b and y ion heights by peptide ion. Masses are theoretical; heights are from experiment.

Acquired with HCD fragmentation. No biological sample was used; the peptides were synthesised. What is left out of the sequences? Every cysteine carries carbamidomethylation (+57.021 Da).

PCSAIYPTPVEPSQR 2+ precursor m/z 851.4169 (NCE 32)
175.119 5 y1
258.091 25 b2
303.178 1 y2
345.123 18 b3
406.717 2 y7++
416.160 44 b4
487.262 24 y4
529.244 21 b5
587.299 2 y10++
616.305 4 y5
692.307 9 b6
715.373 1 y6
789.360 1 b7
812.426 17 y7
913.474 5 y8
1010.527 100 y9
1173.590 52 y10
1286.674 13 y11
1357.711 4 y12
1444.743 11 y13
1604.774 1 y14

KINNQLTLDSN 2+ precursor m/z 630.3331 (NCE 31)
133.061 100 y1
220.093 45 y2
242.186 3 b2
299.669 4 b5++
335.120 16 y3
356.229 3 b3
406.735 10 b7++
448.204 5 y4
520.790 3 b9++
549.251 6 y5
564.306 15 b10++
598.331 15 b5
662.336 6 y6
711.415 27 b6
812.462 33 b7
925.547 26 b8
1040.573 31 b9
1127.605 9 b10

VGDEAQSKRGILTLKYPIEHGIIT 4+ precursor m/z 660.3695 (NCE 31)
120.066 39 y1
157.097 16 b2
233.150 28 y2
272.124 16 b3
401.167 5 b4
440.250 8 y8++
472.204 1 b5
486.249 2 b9++
490.275 2 b14+++
521.782 5 y9++
540.314 5 y5
571.302 7 b11++
587.328 16 b16+++
627.844 7 b12++
669.357 7 y6
678.367 11 b13++
680.405 4 y18+++
700.388 5 b19+++
734.910 17 b14++
746.074 11 b20+++
749.437 8 y13++
765.081 100 b21+++
789.785 6 y21+++
798.957 25 b15++
802.776 69 b22+++
815.389 63 b8
828.127 6 y22+++
840.471 11 b23+++
847.134 29 y23+++
879.493 27 y8
880.489 23 b16++
1042.557 7 y9
1050.078 2 b19++

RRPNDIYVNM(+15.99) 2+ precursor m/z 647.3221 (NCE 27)
280.096 40 y2
320.170 20 b5++
458.243 20 b7++
507.778 40 b8++
564.799 60 b9++
639.332 100 b5
655.312 20 y5

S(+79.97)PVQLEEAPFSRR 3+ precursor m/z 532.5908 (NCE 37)
175.119 30 y1
331.690 11 y5++
364.127 5 b3
367.209 32 y6++
418.252 2 y3
431.730 16 y7++
496.251 16 y8++
552.793 37 y9++
565.320 3 y4
616.823 100 y10++
662.373 11 y5
666.357 29 y11++
714.883 7 y12++
733.410 6 y6
862.453 3 y7
991.496 6 y8

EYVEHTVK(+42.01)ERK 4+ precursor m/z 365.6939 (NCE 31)
147.113 44 y1
152.111 21 y2++
268.164 4 y6+++
301.685 22 y4++
303.214 24 y2
313.851 48 y7+++
356.865 13 y8+++
389.888 24 y9+++
401.743 53 y6++
432.257 49 y3
470.272 85 y7++
534.793 49 y8++
584.328 20 y9++
602.362 100 y4
701.430 50 y5
802.478 87 y6

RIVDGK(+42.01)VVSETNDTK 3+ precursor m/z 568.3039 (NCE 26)
147.113 2 y1
248.160 7 y2
356.211 33 b6++
363.187 1 y3
369.261 1 b3
397.680 3 y7++
405.745 18 b7++
447.214 11 y8++
455.279 5 b8++
477.230 5 y4
484.288 6 b4
498.795 4 b9++
541.309 2 b5
578.278 16 y5
707.321 20 y6
711.415 71 b6
794.353 100 y7
810.483 67 b7
893.421 63 y8
909.552 9 b8
992.490 13 y9

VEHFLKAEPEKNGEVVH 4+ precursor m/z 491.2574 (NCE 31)
156.077 100 y1
229.118 11 b2
255.145 12 y2
336.842 9 y9+++
354.214 7 y3
366.177 13 b3
377.716 2 b6++
391.711 5 y7++
413.235 5 b7++
446.233 2 y12+++
456.233 1 y8++
474.917 1 b12+++
477.756 8 b8++
483.928 1 y13+++
504.759 48 y9++
513.246 11 b4
526.282 2 b9++
532.951 7 y14+++
540.278 15 y5
569.280 2 y10++
569.962 1 b15+++
578.637 23 y15+++
590.803 4 b10++
604.799 6 y11++
621.651 11 y16+++
626.330 10 b5
654.321 10 y6
654.851 2 b11++
668.846 4 y12++
725.388 5 y13++
740.383 3 b13++
782.416 6 y7
798.923 4 y14++
804.904 2 b14++
825.462 1 b7
854.439 3 b15++
911.458 2 y8
954.504 3 b8
1008.511 3 y9

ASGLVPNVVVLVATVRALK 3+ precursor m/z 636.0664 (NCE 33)
147.113 5 y1
159.076 10 b2
216.098 9 b3
260.197 2 y2
329.182 28 b4
331.234 2 y3
428.250 8 b5
487.335 4 y4
535.358 3 y10++
584.892 2 y11++
586.404 4 y5
634.427 3 y12++
687.451 11 y6
691.448 5 y13++
739.974 100 y14++
758.488 30 y7
789.509 24 y15++
857.557 31 y8
874.561 4 y17++
970.641 38 y9
1069.709 31 y10
1168.778 19 y11
1267.846 4 y12
1381.889 2 y13
1478.942 3 y14

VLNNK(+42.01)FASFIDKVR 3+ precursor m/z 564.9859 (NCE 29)
175.119 5 y1
213.160 16 b2
274.187 3 y2
315.700 2 y5++
327.203 2 b3
389.235 3 y6++
402.282 7 y3
432.751 5 y7++
441.246 1 b4
468.269 6 y8++
517.309 11 y4
541.803 14 y9++
611.351 4 b5
626.856 14 y10++
630.393 8 y5
683.878 26 y11++
740.899 100 y12++
777.462 7 y6
797.441 31 y13++
864.494 16 y7
935.531 17 y8
1082.599 19 y9
1252.705 3 y10

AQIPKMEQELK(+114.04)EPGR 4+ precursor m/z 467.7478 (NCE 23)
165.100 7 y3++
175.119 3 y1
200.103 56 b2
232.140 2 y2
313.187 12 b3
329.193 37 y3
350.690 5 y5++
407.233 4 y6++
458.236 20 y4
463.742 26 b8++
470.919 2 b11+++
471.754 2 y7++
486.917 2 y11+++
513.933 7 b12+++
519.268 100 y12+++
528.263 2 b9++
535.783 2 y8++
556.963 97 y13+++
584.805 2 b10++
599.649 6 y14+++
600.304 5 y9++
665.825 2 y10++
700.374 8 y5
729.872 3 y11++
770.395 1 b12++
778.398 14 y12++
813.458 1 y6

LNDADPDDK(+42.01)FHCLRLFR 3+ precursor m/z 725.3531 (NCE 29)
228.134 6 b2
343.161 5 b3
529.225 2 b5
574.811 2 y8++
659.864 11 y9++
717.377 11 y10++
774.891 4 y11++
823.417 100 y12++
880.930 16 y13++
916.449 16 y14++
973.963 23 y15++
1030.984 12 y16++

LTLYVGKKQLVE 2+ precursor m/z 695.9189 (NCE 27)
148.060 17 y1
215.139 75 b2
247.129 39 y2
328.223 28 b3
360.213 7 y3
450.779 10 y8++
488.271 7 y4
491.286 39 b4
516.316 8 b9++
532.311 49 y9++
572.858 41 b10++
588.853 100 y10++
590.355 20 b5
616.366 18 y5
622.392 93 b11++
639.377 52 y11++
647.376 3 b6
744.461 8 y6
775.471 3 b7
801.483 77 y7
900.551 49 y8
903.566 6 b8
1031.625 10 b9
1063.615 35 y9
1144.709 13 b10
1176.699 14 y10
1277.746 1 y11

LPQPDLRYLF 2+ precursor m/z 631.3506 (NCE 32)
166.086 6 y1
211.144 13 b2
279.170 1 y2
339.203 12 b3
462.253 6 y7++
492.269 7 b8++
526.282 2 y8++
548.811 5 b9++
551.282 2 b5
574.809 49 y9++
598.335 3 y4
711.419 26 y5
820.468 3 b7
826.446 4 y6
923.499 100 y7
1051.557 17 y8
1148.610 5 y9